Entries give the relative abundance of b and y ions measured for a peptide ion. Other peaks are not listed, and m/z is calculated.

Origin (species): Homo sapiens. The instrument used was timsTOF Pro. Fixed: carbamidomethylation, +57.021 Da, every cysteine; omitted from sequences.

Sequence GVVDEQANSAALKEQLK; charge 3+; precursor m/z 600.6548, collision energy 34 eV
(260.20; 750) (y2)
(494.30; 945) (y9++)
(500.24; 293) (b5)
(517.30; 463) (y4)
(551.32; 579) (y10++)
(586.84; 415) (y11++)
(642.33; 1000) (b13++)
(645.39; 67) (y5)
(650.86; 573) (y12++)
(715.39; 281) (y13++)
(758.48; 451) (y6)
(772.90; 500) (y14++)
(822.43; 378) (y15++)
(829.51; 372) (y7)
(900.41; 293) (b9)
(900.55; 354) (y8)
(987.58; 134) (y9)
(1101.63; 573) (y10)
(1172.66; 463) (y11)

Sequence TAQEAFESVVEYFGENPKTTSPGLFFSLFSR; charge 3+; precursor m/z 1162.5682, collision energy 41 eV
(430.19; 692) (b4)
(609.34; 508) (y5)
(648.30; 1000) (b6)
(756.40; 69) (y6)
(777.34; 369) (b7)
(963.44; 369) (b9)
(993.01; 785) (y18++)
(1062.51; 92) (b10)
(1064.50; 754) (b19++)
(1158.54; 415) (b21++)
(1170.63; 392) (y10)
(1212.60; 685) (y21++)
(1257.66; 861) (y11)
(1419.70; 546) (y25++)

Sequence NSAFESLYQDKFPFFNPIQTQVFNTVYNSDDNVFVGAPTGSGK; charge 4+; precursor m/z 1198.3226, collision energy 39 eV
(204.13; 419) (y2)
(273.12; 407) (b3)
(291.17; 351) (y3)
(348.19; 274) (y4)
(460.75; 492) (y10++)
(546.29; 964) (y6)
(549.23; 185) (b5)
(567.30; 472) (y12++)
(617.33; 520) (y7)
(624.81; 177) (y13++)
(674.35; 1000) (y8)
(682.33; 520) (y14++)
(773.42; 891) (y9)
(782.87; 125) (y16++)
(864.40; 206) (y17++)
(911.43; 730) (b15++)
(912.41; 230) (b8)
(913.93; 298) (y18++)
(920.48; 730) (y10)
(964.46; 520) (y19++)
(968.45; 637) (b16++)
(1021.48; 173) (y20++)
(1040.47; 327) (b9)
(1073.52; 117) (b18++)
(1095.01; 306) (y21++)
(1133.59; 202) (y12)
(1137.55; 387) (b19++)
(1144.55; 278) (y22++)
(1155.50; 214) (b10)
(1252.10; 250) (b21++)
(1283.59; 165) (b11)
(1323.13; 331) (y25++)
(1363.65; 145) (y14)
(1375.17; 290) (b23++)
(1379.67; 113) (y26++)
(1428.20; 222) (y27++)
(1430.66; 238) (b12)
(1482.71; 282) (b25++)
(1564.72; 226) (y16)
(1674.78; 319) (b14)

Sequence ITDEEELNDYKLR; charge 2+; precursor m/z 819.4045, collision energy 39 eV
(288.20; 1000) (y2)
(330.17; 1000) (b3)
(416.30; 461) (y3)
(459.21; 547) (b4)
(579.36; 350) (y4)
(588.25; 333) (b5)
(717.29; 453) (b6)
(808.43; 778) (y6)
(830.38; 692) (b7)
(921.52; 735) (y7)
(1179.60; 248) (y9)
(1423.67; 598) (y11)
(1524.72; 265) (y12)

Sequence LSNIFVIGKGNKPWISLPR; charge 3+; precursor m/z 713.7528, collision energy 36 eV
(315.17; 890) (b3)
(428.25; 354) (b4)
(434.76; 811) (y7++)
(472.29; 606) (y4)
(498.80; 362) (y8++)
(575.32; 504) (b5)
(585.37; 370) (y5)
(648.38; 189) (y11++)
(674.39; 457) (b6)
(676.89; 977) (y12++)
(733.44; 583) (y13++)
(771.45; 252) (y6)
(782.97; 685) (y14++)
(844.49; 472) (b8)
(856.50; 1000) (y15++)
(868.50; 307) (y7)
(913.05; 732) (y16++)
(996.60; 244) (y8)
(1013.58; 701) (y18++)
(1167.66; 79) (y10)

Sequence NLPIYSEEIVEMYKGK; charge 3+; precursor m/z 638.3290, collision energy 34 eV
(438.27; 433) (b4)
(495.29; 483) (y4)
(626.33; 1000) (y5)
(656.83; 442) (y11++)
(688.37; 408) (b6)
(738.36; 783) (y12++)
(755.38; 542) (y6)
(843.43; 808) (y14++)
(854.44; 492) (y7)
(855.43; 258) (b14++)
(967.53; 675) (y8)
(1475.71; 75) (y12)

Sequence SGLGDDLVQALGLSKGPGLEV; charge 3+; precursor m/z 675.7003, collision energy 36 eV
(258.14; 391) (b3)
(514.29; 563) (y5)
(658.30; 788) (b7)
(699.40; 1000) (y7)
(757.37; 503) (b8)
(786.44; 172) (y8)
(833.44; 166) (b18++)
(899.52; 351) (y9)
(956.54; 285) (y10)
(1069.55; 424) (b11)
(1140.66; 265) (y12)
(1268.72; 212) (y13)
(1480.87; 66) (y15)

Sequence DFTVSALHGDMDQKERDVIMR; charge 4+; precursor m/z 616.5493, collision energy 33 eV
(518.31; 758) (y4)
(587.82; 603) (y9++)
(633.34; 453) (y5)
(710.86; 571) (y11++)
(734.37; 801) (b7)
(768.37; 721) (y12++)
(796.88; 1000) (y13++)
(865.41; 671) (y14++)
(921.95; 801) (y15++)
(928.45; 230) (b9)
(957.47; 559) (y16++)
(1000.99; 342) (y17++)
(1046.58; 385) (y8)

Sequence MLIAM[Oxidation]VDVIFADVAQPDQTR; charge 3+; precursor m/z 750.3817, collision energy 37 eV
(372.69; 417) (y6++)
(404.23; 296) (y3)
(519.25; 151) (y4)
(576.29; 151) (b5)
(616.30; 1000) (y5)
(675.36; 233) (b6)
(730.38; 109) (y13++)
(744.36; 586) (y6)
(790.38; 224) (b7)
(815.40; 574) (y7)
(889.45; 136) (b8)
(914.47; 142) (y8)
(946.46; 233) (y17++)
(1002.54; 169) (b9)
(1029.50; 221) (y9)
(1100.53; 656) (y10)
(1247.60; 169) (y11)

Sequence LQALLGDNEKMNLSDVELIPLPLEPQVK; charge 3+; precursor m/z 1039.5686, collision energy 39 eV
(405.74; 958) (y7++)
(426.27; 553) (b4)
(471.29; 617) (y4)
(539.36; 245) (b5)
(567.35; 766) (y10++)
(600.34; 745) (y5)
(713.42; 734) (y6)
(720.88; 223) (b13++)
(764.40; 245) (b14++)
(795.46; 96) (y14++)
(810.47; 1000) (y7)
(825.45; 883) (b8)
(923.56; 372) (y8)
(935.96; 564) (b17++)
(992.51; 851) (b18++)
(1020.61; 213) (y9)
(1049.05; 702) (b19++)
(1082.58; 330) (b10)
(1133.69; 479) (y10)
(1154.12; 851) (b21++)
(1202.64; 585) (b22++)
(1246.78; 362) (y11)
(1346.22; 894) (y24++)
(1438.28; 234) (y26++)

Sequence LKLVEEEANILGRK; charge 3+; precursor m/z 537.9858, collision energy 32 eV
(360.24; 539) (y3)
(473.32; 578) (y4)
(579.81; 1000) (y10++)
(586.40; 602) (y5)
(700.45; 398) (y6)
(712.42; 391) (b6)
(749.93; 969) (y13++)
(841.47; 516) (b7)
(900.53; 359) (y8)
(912.50; 539) (b8)
(1026.55; 94) (b9)
(1158.61; 500) (y10)

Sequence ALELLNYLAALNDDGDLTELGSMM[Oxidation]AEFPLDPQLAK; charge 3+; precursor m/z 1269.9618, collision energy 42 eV
(514.79; 1000) (y9++)
(556.35; 879) (y5)
(654.38; 788) (b6)
(671.37; 576) (y6)
(817.45; 556) (b7)
(881.51; 778) (y8)
(882.44; 525) (y16++)
(930.53; 465) (b8)
(946.96; 91) (y17++)
(1001.57; 182) (b9)
(1028.58; 808) (y9)
(1072.60; 717) (b10)
(1157.62; 263) (y10)
(1414.76; 828) (b13)
(1439.68; 717) (y27++)

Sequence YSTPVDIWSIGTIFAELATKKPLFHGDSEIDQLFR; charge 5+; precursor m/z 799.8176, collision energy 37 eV
(563.33; 421) (y4)
(663.30; 537) (b6)
(678.36; 620) (y5)
(732.35; 669) (y12++)
(776.38; 653) (b7)
(901.47; 810) (y15++)
(965.51; 893) (y16++)
(1097.58; 380) (b20++)
(1108.10; 1000) (y19++)
(1122.54; 686) (y9)
(1281.67; 504) (y22++)

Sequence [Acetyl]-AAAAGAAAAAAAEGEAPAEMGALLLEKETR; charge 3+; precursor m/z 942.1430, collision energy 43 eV
(256.13; 528) (b3)
(327.17; 991) (b4)
(384.19; 1000) (b5)
(405.21; 378) (y3)
(455.22; 486) (b6)
(526.26; 785) (b7)
(597.30; 196) (b8)
(662.35; 234) (y5)
(668.34; 977) (b9)
(739.37; 453) (b10)
(775.43; 323) (y6)
(779.42; 491) (y14++)
(810.41; 458) (b11)
(814.94; 393) (y15++)
(879.46; 453) (y16++)
(881.45; 238) (b12)
(888.51; 266) (y7)
(907.97; 383) (y17++)
(972.49; 388) (y18++)
(1001.60; 458) (y8)
(1008.01; 776) (y19++)
(1043.53; 481) (y20++)
(1079.05; 365) (y21++)
(1129.66; 201) (y10)
(1150.08; 421) (y23++)
(1185.60; 336) (y24++)
(1221.12; 257) (y25++)
(1249.63; 556) (y26++)
(1285.15; 425) (y27++)